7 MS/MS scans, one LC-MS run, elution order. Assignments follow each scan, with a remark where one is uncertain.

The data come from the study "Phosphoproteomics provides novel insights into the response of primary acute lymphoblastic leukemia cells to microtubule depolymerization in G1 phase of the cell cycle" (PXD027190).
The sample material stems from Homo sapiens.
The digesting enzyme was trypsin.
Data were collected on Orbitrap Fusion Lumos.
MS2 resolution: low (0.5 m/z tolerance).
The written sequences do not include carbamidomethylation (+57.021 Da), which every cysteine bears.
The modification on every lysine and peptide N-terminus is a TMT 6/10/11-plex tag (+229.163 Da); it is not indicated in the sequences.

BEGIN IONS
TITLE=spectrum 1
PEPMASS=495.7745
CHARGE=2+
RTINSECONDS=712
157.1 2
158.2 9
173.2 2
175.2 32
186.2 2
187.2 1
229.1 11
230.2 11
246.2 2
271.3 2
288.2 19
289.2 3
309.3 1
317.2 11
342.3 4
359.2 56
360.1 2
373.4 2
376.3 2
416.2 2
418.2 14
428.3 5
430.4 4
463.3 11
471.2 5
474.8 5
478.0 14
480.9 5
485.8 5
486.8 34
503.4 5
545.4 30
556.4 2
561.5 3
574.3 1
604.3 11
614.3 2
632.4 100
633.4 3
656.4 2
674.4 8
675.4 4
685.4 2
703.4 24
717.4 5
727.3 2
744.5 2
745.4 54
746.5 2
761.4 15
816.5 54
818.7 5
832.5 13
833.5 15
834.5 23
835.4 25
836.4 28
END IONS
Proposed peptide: SEGEIAR [good]
Explained intensity: 65%
Peak identities: 157.1 = y1-H2O; 158.2 = y1-NH3; 175.2 = y1; 229.1 = y2-NH3; 246.2 = y2; 317.2 = b1; 342.3 = y3-NH3; 359.2 = y3; 360.1 = y3 M+1; 418.2 = a2; 428.3 = b2-H2O; 471.2 = y4-NH3; 486.8 = precursor-H2O 2+; 503.4 = b3; 545.4 = y5; 604.3 = a4; 614.3 = b4-H2O; 632.4 = b4; 633.4 = b4 M+1; 656.4 = y6-H2O; 674.4 = y6; 675.4 = y6 M+1; 717.4 = a5; 745.4 = b5; 746.5 = b5 M+1; 816.5 = b6

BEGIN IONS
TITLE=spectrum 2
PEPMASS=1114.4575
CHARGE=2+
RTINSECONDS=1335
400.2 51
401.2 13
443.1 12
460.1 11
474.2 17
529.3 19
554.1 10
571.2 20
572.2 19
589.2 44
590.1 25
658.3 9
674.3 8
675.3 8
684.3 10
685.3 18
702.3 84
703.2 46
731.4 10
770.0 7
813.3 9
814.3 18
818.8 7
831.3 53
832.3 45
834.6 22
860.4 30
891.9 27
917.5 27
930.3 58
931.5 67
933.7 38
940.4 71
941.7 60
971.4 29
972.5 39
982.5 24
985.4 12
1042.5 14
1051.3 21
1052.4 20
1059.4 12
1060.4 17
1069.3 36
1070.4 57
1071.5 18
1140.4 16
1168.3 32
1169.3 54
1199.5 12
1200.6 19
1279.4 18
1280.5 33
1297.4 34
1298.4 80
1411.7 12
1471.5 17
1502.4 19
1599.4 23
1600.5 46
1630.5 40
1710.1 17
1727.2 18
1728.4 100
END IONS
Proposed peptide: not identified

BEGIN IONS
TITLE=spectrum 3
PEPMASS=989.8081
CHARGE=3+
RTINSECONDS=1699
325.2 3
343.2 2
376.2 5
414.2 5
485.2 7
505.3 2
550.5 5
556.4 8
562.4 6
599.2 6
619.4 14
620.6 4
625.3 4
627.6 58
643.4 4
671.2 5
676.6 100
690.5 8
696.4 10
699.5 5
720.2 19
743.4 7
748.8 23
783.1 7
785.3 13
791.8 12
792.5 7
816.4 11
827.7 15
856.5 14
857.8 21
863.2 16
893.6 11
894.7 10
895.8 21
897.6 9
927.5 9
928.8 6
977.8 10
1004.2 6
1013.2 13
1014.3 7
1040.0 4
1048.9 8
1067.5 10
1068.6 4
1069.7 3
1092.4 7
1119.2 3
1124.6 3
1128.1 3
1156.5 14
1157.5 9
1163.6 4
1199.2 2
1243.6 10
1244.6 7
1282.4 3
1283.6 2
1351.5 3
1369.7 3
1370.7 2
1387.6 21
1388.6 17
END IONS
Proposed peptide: none found

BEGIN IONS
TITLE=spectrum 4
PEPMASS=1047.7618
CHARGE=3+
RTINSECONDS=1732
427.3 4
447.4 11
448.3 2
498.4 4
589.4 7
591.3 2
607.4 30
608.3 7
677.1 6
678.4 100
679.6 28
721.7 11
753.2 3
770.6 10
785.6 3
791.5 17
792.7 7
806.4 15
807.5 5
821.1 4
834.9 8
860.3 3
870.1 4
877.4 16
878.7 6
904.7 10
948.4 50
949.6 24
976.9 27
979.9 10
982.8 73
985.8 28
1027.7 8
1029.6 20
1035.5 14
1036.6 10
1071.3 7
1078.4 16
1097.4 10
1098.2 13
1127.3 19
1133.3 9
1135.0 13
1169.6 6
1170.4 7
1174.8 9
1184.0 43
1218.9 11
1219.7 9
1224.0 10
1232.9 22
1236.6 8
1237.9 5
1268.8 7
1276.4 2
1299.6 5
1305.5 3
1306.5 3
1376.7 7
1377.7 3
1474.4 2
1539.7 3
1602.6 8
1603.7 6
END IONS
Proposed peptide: no reliable match

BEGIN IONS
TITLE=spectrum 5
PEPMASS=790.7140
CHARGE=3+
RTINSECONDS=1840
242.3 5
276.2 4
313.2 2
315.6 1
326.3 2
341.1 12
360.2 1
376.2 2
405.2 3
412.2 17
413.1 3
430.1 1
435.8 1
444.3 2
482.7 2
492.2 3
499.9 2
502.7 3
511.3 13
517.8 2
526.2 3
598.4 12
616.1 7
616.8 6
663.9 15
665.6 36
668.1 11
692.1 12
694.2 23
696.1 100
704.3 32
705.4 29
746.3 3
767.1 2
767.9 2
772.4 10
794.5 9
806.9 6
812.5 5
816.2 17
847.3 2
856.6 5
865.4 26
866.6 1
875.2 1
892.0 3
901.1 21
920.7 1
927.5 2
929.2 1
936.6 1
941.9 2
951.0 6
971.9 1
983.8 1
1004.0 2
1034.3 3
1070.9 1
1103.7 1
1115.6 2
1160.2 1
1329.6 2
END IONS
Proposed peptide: no reliable match

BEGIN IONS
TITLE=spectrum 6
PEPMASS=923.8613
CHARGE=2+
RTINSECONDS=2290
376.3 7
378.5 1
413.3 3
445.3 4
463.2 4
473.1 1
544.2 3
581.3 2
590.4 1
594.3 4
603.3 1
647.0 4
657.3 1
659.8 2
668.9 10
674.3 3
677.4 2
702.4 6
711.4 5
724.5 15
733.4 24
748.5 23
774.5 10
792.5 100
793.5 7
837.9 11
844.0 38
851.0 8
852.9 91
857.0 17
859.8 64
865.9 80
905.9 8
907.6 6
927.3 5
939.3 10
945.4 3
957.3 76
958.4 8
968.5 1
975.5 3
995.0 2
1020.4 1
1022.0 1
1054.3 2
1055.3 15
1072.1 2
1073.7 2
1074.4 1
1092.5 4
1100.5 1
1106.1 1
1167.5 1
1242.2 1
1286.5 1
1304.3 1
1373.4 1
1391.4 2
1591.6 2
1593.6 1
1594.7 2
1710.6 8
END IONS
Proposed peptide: no reliable match

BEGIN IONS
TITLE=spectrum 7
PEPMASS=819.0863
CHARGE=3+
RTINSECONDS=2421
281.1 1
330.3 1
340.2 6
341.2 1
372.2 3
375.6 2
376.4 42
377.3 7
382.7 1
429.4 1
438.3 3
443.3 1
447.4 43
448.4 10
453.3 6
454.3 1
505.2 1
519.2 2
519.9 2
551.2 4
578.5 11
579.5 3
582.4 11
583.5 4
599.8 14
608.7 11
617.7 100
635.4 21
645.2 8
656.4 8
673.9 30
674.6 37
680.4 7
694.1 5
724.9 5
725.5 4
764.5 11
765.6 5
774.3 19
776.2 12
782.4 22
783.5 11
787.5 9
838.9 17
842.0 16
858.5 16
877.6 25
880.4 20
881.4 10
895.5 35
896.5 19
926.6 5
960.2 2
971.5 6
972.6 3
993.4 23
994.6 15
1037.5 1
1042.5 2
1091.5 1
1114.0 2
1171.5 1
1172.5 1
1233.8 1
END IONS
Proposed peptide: unassigned